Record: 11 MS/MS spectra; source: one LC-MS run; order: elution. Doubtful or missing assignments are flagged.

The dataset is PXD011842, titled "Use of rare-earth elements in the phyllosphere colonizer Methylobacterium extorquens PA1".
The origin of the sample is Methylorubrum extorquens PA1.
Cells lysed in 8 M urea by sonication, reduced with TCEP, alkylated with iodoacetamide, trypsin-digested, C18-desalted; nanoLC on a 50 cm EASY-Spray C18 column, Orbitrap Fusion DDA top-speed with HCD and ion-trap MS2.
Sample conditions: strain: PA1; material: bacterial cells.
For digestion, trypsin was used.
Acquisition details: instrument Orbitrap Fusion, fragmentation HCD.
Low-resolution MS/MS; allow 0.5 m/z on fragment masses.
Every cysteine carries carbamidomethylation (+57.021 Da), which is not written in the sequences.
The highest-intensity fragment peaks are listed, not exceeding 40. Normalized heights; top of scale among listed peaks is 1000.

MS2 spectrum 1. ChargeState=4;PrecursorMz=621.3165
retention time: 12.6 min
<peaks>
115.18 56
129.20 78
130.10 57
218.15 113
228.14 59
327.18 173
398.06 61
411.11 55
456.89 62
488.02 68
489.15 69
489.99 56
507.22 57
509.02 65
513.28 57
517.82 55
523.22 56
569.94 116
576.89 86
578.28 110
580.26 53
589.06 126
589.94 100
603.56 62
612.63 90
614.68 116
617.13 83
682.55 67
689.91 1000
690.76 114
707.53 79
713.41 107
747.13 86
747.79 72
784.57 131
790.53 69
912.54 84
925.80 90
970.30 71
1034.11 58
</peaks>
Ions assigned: 603.56 (y5), 327.18 (b4), 513.28 (b6), 713.41 (b8), 784.57 (b9), 970.30 (b11), 578.28 (b13++), 617.13 (precursor-H2O++++)
Proposed sequence: N(deam)GPGEGEAASVQGVALTAPTAVSIER - weak, 60%

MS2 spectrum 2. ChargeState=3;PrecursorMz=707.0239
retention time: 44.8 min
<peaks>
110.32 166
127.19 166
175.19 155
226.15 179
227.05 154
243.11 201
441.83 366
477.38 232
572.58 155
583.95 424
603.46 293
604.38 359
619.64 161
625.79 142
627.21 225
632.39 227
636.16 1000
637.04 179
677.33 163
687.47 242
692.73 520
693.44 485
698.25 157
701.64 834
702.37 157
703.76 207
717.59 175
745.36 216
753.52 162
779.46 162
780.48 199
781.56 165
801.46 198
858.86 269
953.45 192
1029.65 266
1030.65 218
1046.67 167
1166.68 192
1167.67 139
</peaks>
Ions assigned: 175.19 (y1), 687.47 (y6), 801.46 (y7), 1029.65 (y9), 1166.68 (y10), 583.95 (y10++), 619.64 (y11++), 858.86 (y15++), 632.39 (b5), 745.36 (b6), 441.83 (b7++), 953.45 (b8), 477.38 (b8++), 603.46 (b10++), 604.38 (a5), 1030.65 (y9 iso1), 1167.67 (y10 iso1)
Proposed sequence: (carb)-RGFNNIHAHDLNEVNLGR - moderate, 70%

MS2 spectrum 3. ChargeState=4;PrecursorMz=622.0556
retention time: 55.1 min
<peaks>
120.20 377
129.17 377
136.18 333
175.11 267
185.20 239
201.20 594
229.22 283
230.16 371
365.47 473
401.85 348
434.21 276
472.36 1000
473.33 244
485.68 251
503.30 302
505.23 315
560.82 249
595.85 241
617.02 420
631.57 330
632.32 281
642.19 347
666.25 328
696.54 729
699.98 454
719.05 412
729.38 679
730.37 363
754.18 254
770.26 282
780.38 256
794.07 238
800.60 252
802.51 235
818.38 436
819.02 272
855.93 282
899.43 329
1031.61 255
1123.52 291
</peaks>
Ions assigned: 175.11 (y1), 472.36 (y4), 729.38 (y6), 365.47 (y6++), 800.60 (y7), 899.43 (y8), 229.22 (b2), 794.07 (b15++), 1123.52 (y10-NH3), 201.20 (a2), 120.20 (imm F), 473.33 (y4 iso1), 730.37 (y6 iso1)
Proposed sequence: EVKPEDN(deam)GFAAADKLVAPCPAER - weak, 40%

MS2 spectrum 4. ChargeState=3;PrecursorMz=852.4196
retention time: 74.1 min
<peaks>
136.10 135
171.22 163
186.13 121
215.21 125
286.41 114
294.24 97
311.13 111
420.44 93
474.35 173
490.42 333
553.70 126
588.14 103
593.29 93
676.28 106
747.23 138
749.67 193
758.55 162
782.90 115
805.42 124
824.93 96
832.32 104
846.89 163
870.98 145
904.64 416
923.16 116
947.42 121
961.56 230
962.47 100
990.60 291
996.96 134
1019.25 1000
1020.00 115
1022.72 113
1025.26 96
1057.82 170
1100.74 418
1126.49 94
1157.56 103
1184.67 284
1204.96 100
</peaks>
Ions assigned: 294.24 (y2), 490.42 (y4), 961.56 (y9), 747.23 (y14++), 782.90 (y15++), 904.64 (y17++), 990.60 (y19++), 1019.25 (y20++), 1100.74 (y21++), 1157.56 (y22++), 171.22 (b2), 1204.96 (b24++), 136.10 (imm Y), 962.47 (y9 iso1)
Proposed sequence: VAANYGGN(deam)DEAANAFKAETGIPVFK - moderate, 80%; else VAANYGGNDEAAN(deam)AFKAETGIPVFK - very weak, 15%

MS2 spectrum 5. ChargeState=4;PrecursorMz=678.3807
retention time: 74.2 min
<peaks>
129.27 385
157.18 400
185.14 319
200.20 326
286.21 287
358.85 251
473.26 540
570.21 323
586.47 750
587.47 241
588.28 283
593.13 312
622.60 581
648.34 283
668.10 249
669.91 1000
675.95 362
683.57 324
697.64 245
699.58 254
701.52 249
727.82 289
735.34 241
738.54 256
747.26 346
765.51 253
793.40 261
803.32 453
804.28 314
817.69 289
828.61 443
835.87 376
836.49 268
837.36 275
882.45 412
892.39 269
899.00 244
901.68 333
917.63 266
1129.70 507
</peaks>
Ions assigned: 473.26 (y4), 586.47 (y5), 699.58 (y6), 828.61 (y7), 747.26 (y13++), 882.45 (y16++), 917.63 (y17++), 185.14 (b2), 157.18 (a2 or y1-H2O), 587.47 (y5 iso1)
Proposed sequence: LAAAVTDAYAAQAKPPLTQELIAQVR as its M+1 isotope - strong, 90%

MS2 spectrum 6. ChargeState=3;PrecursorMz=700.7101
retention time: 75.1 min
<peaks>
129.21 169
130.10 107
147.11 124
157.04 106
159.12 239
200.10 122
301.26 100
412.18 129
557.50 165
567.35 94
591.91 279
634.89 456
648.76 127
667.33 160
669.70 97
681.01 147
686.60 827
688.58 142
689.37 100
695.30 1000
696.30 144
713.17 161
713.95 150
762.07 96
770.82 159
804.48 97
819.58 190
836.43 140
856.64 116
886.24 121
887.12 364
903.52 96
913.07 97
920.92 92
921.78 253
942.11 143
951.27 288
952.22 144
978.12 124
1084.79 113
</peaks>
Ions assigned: 147.11 (y1), 1084.79 (y10), 648.76 (y12++), 713.17 (y13++), 770.82 (y14++), 836.43 (y15++), 951.27 (y17++), 200.10 (b2), 804.48 (b7), 903.52 (b8), 920.92 (b17++), 942.11 (y17-H2O++), 412.18 (b4-H2O), 819.58 (b15-H2O++), 301.26 (a3)
Proposed sequence: (carb)-GVETMDKVISGIRPEANLK - moderate, 75%

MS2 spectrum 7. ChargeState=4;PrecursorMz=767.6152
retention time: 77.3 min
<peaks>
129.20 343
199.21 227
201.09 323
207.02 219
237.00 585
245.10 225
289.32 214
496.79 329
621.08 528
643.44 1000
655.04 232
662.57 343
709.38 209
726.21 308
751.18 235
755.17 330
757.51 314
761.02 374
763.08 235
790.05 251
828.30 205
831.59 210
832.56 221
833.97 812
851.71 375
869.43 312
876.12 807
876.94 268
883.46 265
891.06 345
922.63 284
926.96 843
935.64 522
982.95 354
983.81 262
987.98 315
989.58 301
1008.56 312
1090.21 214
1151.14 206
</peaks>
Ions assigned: 790.05 (y13++), 876.12 (y15++), 982.95 (y17++), 761.02 (y20+++), 989.58 (b10), 129.20 (y1-H2O), 201.09 (a2), 763.08 (precursor-H2O++++)
Proposed sequence: VEITDGGDSDILTGDQIDRTELADFNEK as its M+1 isotope - weak, 55%

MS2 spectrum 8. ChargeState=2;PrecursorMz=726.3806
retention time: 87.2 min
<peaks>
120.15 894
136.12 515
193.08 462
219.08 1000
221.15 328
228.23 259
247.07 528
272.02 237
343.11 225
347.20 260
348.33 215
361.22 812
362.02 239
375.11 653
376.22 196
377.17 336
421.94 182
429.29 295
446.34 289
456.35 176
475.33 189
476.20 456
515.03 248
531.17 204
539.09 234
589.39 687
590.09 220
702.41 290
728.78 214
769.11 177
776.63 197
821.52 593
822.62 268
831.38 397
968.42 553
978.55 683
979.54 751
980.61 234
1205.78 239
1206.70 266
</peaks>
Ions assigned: 361.22 (y3), 476.20 (y4), 589.39 (y5), 702.41 (y6), 831.38 (y7), 978.55 (y8), 1205.78 (y11), 247.07 (b2), 375.11 (b4), 456.35 (b5-H2O), 219.08 (a2), 347.20 (a4), 446.34 (a5), 120.15 (imm F), 376.22 (b4 iso1)
Proposed sequence: VFAGVFEIIN(deam)GER - very strong, 98%

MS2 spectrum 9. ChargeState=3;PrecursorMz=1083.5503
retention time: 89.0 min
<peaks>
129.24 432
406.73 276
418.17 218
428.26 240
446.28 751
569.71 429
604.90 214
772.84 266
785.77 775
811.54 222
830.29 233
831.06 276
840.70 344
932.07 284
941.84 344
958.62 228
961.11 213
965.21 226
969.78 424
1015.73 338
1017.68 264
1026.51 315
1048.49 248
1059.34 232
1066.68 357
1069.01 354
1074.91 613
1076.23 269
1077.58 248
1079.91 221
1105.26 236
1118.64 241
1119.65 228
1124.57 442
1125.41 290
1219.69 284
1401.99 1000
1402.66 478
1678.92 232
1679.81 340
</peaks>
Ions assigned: 1017.68 (y10), 1118.64 (y11), 1219.69 (y12), 1678.92 (y17), 1124.57 (y22++), 1401.99 (y27++), 446.28 (b4), 569.71 (b10++), 785.77 (b14++), 941.84 (b18++), 831.06 (y17-H2O++), 428.26 (b4-H2O), 1077.58 (precursor-H2O+++)
Proposed sequence: KAFVPPFVNHVFADPAGSFTTGAAMVAEVNR as its M+1 isotope - weak, 60%; else KAFVPPFVN(deam)HVFADPAGSFTTGAAMVAEVNR - very weak, 25%

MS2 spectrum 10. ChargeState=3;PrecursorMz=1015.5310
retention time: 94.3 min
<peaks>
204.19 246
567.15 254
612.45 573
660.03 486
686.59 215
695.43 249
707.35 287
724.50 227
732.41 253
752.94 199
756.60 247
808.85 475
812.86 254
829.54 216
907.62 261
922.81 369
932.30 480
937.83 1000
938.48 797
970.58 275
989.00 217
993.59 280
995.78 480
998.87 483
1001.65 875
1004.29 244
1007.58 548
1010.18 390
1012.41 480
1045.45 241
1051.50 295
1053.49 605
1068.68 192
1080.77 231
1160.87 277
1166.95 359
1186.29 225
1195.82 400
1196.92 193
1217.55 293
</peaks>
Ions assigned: 204.19 (y2), 612.45 (y6), 1068.68 (y10), 808.85 (y15++), 707.35 (b6), 932.30 (b17++), 989.00 (b18++), 1053.49 (b19++), 1217.55 (b22++), 1160.87 (y22-H2O++), 660.03 (y12++ or b18+++), 1051.50 (y20++ or y10-NH3)
Proposed sequence: (carb)-AFDDNTVHLSLTANPSHLEIVDPVVLGK - very weak, 30%

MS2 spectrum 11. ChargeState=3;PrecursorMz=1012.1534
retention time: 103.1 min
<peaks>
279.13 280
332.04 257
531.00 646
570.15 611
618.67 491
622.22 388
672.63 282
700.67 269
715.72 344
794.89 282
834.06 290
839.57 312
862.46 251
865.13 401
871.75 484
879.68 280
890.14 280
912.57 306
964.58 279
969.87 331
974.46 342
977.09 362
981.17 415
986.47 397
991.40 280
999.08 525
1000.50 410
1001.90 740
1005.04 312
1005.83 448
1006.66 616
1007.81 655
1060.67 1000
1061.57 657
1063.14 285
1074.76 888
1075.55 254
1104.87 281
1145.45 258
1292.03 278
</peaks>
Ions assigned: 862.46 (y8), 1060.67 (y10), 531.00 (y10++), 1074.76 (y21++), 279.13 (b2), 879.68 (y25-H2O+++), 1005.83 (precursor-H2O+++), 1061.57 (y10 iso1)
Proposed sequence: FMTDDEFPPLHFAGPDGVPTGFAVELAR as its M+1 isotope - weak, 40%